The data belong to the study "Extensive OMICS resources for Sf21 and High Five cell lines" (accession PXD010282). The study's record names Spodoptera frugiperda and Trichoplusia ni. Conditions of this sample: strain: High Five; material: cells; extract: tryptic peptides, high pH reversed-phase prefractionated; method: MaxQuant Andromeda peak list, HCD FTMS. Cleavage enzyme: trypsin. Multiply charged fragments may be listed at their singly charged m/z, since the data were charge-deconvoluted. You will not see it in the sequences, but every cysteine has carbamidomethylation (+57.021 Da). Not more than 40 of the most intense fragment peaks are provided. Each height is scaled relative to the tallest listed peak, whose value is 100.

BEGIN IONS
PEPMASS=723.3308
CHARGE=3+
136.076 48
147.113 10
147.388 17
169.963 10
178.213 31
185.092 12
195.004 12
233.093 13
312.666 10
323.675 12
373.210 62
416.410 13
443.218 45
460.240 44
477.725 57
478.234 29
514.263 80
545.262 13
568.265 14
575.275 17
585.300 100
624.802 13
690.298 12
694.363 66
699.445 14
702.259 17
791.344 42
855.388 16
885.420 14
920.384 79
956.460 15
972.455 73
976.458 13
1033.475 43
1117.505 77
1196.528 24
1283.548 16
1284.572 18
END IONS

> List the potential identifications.
RIEDAHYSYLETDDSPEK
Conf.: secure, 99%

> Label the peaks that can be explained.
y_1 at 147.11, y_3 at 373.21, y_4 at 460.24, y_5 at 575.28, y_6 at 690.30, y_7 at 791.34, y_8 at 920.38, y_9 at 1033.48, y_10 at 1196.53, y_11 at 1283.55, b_4 at 514.26, b_5 at 585.30, b_7 at 885.42, b_7++ at 443.22, b_8 at 972.46, b_9++ at 568.27, b_10++ at 624.80, b_8-H2O++ at 477.73, b_9-H2O at 1117.51, internal-SP at 185.09, immonium Y at 136.08

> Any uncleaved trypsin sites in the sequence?
1, on the C-terminal side of R1.

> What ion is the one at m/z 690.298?
m/z 690.298, ion y_6, the last 6 residues (DDSPEK), charge 1+.

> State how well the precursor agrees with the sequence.
The m/z should be 723.3308 in theory, so the error is 0.0 ppm.